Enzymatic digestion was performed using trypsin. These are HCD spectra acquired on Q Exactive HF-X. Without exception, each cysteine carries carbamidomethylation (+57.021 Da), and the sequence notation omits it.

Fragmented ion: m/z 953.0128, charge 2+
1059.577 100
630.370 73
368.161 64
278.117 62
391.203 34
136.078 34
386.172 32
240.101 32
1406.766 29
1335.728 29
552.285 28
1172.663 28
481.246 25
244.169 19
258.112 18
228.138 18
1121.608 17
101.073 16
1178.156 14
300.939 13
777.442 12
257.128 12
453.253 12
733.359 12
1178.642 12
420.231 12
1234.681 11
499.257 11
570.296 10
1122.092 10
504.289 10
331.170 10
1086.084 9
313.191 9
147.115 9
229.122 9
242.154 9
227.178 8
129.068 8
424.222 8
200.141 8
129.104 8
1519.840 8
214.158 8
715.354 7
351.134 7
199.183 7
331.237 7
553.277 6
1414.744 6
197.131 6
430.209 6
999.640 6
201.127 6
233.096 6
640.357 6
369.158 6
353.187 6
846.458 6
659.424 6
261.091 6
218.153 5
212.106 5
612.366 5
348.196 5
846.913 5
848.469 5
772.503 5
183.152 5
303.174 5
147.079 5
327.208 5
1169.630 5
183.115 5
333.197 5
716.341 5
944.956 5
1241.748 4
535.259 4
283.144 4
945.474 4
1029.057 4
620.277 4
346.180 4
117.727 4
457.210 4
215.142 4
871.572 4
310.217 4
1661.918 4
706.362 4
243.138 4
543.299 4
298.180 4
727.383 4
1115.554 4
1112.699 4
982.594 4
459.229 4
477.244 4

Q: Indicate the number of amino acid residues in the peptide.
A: Length: 16 residues.

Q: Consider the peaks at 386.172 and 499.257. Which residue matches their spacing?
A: The gap amounts to 113.085; the matching residue is leucine or isoleucine (L/I) at residue mass 113.084.

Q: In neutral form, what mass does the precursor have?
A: The calculation (m/z − 1.00728) × 2 returns 1904.011 Da.

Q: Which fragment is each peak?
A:
101.073	imm Q
129.104	y1-H2O
136.078	imm Y
147.115	y1
183.115	IS-H2O internal
201.127	IS internal
212.106	PN internal
214.158	QI-CO internal
240.101	b2-H2O
242.154	QI internal
257.128	QQ internal
258.112	b2
283.144	PNA internal
298.180	PIS internal
313.191	QIA internal
333.197	y2
348.196	IAY internal
368.161	b3-H2O
386.172	b3
420.231	y3
481.246	b4-H2O
499.257	b4
552.285	b5-H2O
570.296	b5
630.370	y5
640.357	PNAFPI internal
715.354	b6-H2O
716.341	b6-NH3
733.359	b6
777.442	y6
1059.577	y9
1172.663	y10
1335.728	y11
1406.766	y12
1519.840	y13

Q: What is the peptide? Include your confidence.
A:
  EQQIAYLPNAFPISWK [firm]

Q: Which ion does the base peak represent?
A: m/z 1059.577 is due to y9, that is, the last 9 residues (PNAFPISWK), charge 1+.

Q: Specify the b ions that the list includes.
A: b2, b3, b4, b5 and b6.

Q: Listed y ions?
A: y1, y2, y3, y5, y6, y9, y10, y11, y12 and y13.